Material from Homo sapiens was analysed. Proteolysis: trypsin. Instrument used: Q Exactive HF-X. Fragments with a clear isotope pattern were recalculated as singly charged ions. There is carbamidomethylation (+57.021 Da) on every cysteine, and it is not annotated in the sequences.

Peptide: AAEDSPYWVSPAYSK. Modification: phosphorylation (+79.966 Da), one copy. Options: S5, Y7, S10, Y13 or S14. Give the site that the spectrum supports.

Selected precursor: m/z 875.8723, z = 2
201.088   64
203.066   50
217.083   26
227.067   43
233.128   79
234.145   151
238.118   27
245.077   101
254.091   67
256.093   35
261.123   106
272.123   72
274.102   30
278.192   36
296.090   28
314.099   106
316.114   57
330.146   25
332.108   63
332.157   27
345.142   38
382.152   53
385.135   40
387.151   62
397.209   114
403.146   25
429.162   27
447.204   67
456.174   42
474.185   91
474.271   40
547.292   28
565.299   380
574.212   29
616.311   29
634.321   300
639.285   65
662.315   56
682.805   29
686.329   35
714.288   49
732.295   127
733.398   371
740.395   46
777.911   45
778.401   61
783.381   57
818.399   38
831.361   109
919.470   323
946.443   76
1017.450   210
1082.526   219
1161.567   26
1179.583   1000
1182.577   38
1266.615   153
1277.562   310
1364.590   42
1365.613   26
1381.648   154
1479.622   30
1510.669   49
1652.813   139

AAEDSPYWVS(+79.97)PAYSK, with S10 as the site. The modification must be on S10, not on Y7, to fit y(6) at 732.295 and y(8) at 1017.450. The signal assigned to y(3) at 397.209 and y(5) at 565.299 is compatible with S10 and not with Y13. The observation of y(2) at 234.145, y(3) at 397.209 and y(5) at 565.299 is consistent with S10 and inconsistent with S14.

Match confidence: 0.99
Matched peaks:
ion	m/z
int(AE)	201.088
int(DS)	203.066
int(ED-CO)	217.083
int(ED-H2O)	227.067
int(PY-CO)	233.128
y(2)	234.145
int(ED)	245.077
int(PY)	261.123
b(3)	272.123
int(EDS-H2O)	314.099
int(AED)	316.114
int(EDS)	332.108
b(4)	387.151
y(3)	397.209
int(AEDS)	403.146
int(EDSP)	429.162
int(PYW)	447.204
b(5)-H2O	456.174
b(5)	474.185
y(5)-H2O	547.292
y(5)	565.299
y(6)-H3PO4	634.321
y(10)++	639.285
y(11)++	682.805
y(6)-H2O	714.288
y(6)	732.295
y(7)-H3PO4	733.398
y(7)	831.361
y(8)-H3PO4	919.470
y(8)	1017.450
y(9)-H3PO4	1082.526
y(10)-H3PO4	1179.583
y(11)-H3PO4	1266.615
y(10)	1277.562
y(11)	1364.590
y(12)-H3PO4	1381.648
y(12)	1479.622
y(13)-H3PO4	1510.669